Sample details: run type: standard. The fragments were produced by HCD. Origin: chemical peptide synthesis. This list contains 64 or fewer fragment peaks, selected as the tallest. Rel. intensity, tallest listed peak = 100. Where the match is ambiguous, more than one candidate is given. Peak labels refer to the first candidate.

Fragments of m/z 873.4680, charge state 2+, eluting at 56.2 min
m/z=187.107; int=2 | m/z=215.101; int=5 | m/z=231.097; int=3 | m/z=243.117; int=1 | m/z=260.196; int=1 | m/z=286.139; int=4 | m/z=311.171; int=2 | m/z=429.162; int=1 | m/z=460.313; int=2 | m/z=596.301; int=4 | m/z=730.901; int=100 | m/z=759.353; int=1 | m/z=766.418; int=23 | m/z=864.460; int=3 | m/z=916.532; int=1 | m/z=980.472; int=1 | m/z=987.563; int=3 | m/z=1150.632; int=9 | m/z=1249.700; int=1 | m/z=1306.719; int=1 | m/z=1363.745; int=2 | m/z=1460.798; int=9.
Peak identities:
a2 187.107
b2 215.101
y2 260.196
b3 286.139
internal PGGV 311.171
y4 460.313
b7 596.301
y14^2 730.901
y15^2 766.418
precursor-18^2 864.460
y8 916.532
y9 987.563
y10 1150.632
y11 1249.700
y12 1306.719
y13 1363.745
y14 1460.798
Best match: DVAPGGVYAEDIVSIIK (0.99)
Chemical formula: C79H128N18O26 | Calculated mass: 1744.9247 Da | Precursor mass error: -1.9 ppm | Cleavages seen: 10 of 16 | Observed mass: 1744.921 Da